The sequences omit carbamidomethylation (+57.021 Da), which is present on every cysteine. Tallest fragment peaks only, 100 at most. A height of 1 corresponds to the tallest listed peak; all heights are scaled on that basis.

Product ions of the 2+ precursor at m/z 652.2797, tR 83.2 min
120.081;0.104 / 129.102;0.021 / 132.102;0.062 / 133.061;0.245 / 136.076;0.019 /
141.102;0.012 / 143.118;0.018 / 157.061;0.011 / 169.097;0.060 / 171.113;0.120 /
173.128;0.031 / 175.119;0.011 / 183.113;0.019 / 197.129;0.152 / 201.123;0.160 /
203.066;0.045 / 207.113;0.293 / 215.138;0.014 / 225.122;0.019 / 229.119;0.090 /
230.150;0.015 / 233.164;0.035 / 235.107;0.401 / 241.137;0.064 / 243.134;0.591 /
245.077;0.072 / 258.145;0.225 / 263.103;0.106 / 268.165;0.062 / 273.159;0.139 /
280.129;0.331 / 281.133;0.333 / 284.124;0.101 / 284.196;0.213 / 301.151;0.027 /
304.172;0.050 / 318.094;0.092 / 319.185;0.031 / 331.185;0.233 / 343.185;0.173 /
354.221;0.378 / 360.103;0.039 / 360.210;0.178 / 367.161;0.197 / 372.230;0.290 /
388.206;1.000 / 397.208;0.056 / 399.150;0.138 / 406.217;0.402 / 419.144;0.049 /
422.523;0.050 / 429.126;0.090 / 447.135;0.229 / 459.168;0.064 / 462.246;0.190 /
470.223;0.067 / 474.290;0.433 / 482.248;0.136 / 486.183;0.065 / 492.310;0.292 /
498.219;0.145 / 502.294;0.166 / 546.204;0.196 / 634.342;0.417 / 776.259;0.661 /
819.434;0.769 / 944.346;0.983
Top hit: SDDEVDDPAVEL
Certainty: confident
Lower-ranked matches: nothing close
Mods: none
Molecular formula: C53H82N12O26
Monoisotopic mass: 1302.5463 Da
Error: -1.1 ppm
Share of listed intensity explained: 29%
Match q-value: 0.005
Source protein: Collagen alpha-3(VI) chain (COL6A3, P12111)
Location: 1348-1359
Taxon: Homo sapiens
Neutral mass: 1302.545 Da
Annotation: 132.102: y1 +L, 360.210: y3 +VE, 203.066: b2 +SD, 318.094: b3 +D, 447.135: b4 +E, 546.204: b5 +V, 776.259: b7 +DD, 944.346: b9 +PA, 243.134: y2-H2O, 429.126: b4-H2O, 419.144: a4, 268.165: int(PAV), 284.124: int(DPA), 360.103: int(DDE), 397.208: int(PAVE), 399.150: int(DDPA)

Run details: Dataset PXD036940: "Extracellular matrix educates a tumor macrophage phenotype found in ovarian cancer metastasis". The specimen is from Homo sapiens. Sample details: clinical group: ovarian cancer metastasis; extract: ECM enrichment, urea solubilization, trypsin digest. Proteins were subjected to digestion with trypsin. Instrument | Q Exactive.